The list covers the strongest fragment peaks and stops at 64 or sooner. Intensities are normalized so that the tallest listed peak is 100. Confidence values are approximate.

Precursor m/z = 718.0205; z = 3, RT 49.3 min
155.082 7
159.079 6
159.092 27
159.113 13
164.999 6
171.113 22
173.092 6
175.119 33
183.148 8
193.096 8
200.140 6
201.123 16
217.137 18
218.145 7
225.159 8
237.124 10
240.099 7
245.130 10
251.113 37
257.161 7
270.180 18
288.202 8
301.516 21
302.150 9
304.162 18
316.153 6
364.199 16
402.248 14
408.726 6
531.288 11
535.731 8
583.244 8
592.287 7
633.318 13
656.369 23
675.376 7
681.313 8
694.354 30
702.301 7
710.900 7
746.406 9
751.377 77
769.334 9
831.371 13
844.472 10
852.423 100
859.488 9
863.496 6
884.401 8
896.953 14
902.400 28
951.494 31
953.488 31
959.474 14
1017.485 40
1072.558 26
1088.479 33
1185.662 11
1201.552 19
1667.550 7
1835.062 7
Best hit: ATFTSGHEAWLVTGYEQVR
Estimated confidence: very high, 99%
Lower-ranked matches: -
Modifications: none
Elemental formula: C97H142N26O30
Theoretical neutral mass: 2151.0385 Da
Matched intensity: 48%
Bond coverage: 11 of 18
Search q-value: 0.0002
Protein match: Putative cytochrome P450 (cyp7863, Q70AS3)
Residues: 37-55
Taxon: Streptomyces peucetius
Neutral mass: 2151.040 Da
Order not fixed by the main ion series: A1-T2, F3-E8, Q17-V18
Explained peaks: {"b2-H2O": 155.082, "int. TG": 159.079, "imm. W": 159.092, "b2": 173.092, "y1": 175.119, "int. VT": 201.123, "y2-NH3": 257.161, "b3-H2O": 302.150, "y3": 402.248, "y4": 531.288, "b10-H2O++": 535.731, "b11-H2O++": 592.287, "y5": 694.354, "y6": 751.377, "b8": 831.371, "y7": 852.423, "b9-H2O": 884.401, "b9": 902.400, "y8": 951.494, "b10": 1088.479, "b11": 1201.552}

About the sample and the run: Taxonomy: Streptomyces peucetius subsp. caesius. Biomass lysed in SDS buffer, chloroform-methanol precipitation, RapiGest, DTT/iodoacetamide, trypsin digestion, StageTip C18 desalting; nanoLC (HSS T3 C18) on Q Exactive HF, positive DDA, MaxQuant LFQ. Protease used: trypsin. Acquired on Q Exactive HF with HCD.